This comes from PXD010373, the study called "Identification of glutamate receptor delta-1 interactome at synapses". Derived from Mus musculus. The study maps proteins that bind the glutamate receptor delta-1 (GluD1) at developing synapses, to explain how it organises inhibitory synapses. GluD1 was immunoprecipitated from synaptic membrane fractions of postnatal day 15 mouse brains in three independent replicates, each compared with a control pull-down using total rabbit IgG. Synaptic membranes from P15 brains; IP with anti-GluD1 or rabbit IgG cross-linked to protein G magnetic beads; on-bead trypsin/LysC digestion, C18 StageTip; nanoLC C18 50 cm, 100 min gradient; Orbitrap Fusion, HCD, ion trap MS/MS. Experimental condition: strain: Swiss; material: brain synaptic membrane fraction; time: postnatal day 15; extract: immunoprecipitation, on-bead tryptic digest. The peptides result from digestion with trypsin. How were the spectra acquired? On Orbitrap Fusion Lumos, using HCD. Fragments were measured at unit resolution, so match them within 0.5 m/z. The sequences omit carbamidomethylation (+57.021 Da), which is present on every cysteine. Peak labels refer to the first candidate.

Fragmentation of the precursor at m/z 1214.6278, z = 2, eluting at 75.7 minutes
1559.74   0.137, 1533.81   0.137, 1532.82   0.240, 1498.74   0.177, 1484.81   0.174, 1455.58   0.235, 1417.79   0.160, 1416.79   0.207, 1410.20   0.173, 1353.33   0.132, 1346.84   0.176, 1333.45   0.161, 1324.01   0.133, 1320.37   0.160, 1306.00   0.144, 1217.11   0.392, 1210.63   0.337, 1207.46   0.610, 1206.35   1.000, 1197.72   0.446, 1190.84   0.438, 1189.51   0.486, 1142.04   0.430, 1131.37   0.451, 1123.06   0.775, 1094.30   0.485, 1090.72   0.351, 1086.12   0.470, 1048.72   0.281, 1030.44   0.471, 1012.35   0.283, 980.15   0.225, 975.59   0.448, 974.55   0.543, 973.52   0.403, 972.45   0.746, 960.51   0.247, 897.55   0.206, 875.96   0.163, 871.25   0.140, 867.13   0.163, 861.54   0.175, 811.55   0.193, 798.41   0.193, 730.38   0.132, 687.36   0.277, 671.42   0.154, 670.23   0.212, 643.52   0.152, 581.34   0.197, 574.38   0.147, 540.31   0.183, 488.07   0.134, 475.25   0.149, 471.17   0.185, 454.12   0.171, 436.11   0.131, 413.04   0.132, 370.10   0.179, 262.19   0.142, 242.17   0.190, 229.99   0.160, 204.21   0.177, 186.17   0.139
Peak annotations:
| m/z | ion |
|---|---|
| 262.19 | y2 |
| 475.25 | y4 |
| 574.38 | y5 |
| 730.38 | y6 |
| 861.54 | y7 |
| 974.55 | y8 |
| 1416.79 | y12 |
| 1030.44 | y18++ |
| 1094.30 | y19++ |
| 242.17 | b2 |
| 370.10 | b3 |
| 471.17 | b4 |
| 670.23 | b6 |
| 798.41 | b7 |
| 897.55 | b8 |
| 1012.35 | b9 |
| 454.12 | b4-NH3 |
| 581.34 | b5-H2O |
| 1417.79 | y12 isotope |
Proposed peptide: LQQTQAQVDEVVDIMRVNVDK
Probability: 0.99
Not ruled out: none close
Mods: none; Calculated mass: 2427.2428 Da; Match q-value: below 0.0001; Taxon: Mus musculus; Neutral mass: 2427.241 Da